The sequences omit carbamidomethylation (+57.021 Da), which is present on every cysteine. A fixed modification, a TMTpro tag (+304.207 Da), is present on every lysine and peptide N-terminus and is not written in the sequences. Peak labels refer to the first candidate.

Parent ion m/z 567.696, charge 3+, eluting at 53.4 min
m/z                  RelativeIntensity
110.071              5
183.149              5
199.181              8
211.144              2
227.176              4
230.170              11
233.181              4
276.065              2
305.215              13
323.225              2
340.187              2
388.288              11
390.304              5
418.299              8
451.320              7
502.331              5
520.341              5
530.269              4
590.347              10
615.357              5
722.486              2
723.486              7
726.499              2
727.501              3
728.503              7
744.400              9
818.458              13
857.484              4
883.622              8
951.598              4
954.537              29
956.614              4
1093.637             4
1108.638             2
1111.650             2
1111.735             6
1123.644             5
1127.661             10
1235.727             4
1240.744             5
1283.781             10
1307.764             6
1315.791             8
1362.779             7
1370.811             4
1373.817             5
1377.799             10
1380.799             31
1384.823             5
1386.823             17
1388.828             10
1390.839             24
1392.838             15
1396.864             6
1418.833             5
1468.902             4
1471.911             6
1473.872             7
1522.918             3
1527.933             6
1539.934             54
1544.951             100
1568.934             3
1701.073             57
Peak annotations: 451.320: y1 +K, 883.622: y2 +K, 1111.735: y4 +LD, 1283.781: y6 +GD, 418.299: b1 +I, 590.347: b3 +GD, 818.458: b5 +LD, 390.304: a1, 1701.073: precursor, 305.215: intact tag
Putative peptide: IGDLDKK - 90%
Elemental formula: C58[13C]21H136N12[15N]6O21; Theoretical neutral mass: 1700.0654 Da; Neutral mass: 1700.066 Da

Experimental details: The biological material was derived from Rattus norvegicus. Conditions of this sample: material: hippocampus; time: young adult (8 weeks old at start); tmt mix: ethanol gavage and water gavage rats; fraction: 10. Digest: trypsin. The instrument in this experiment was Q Exactive HF.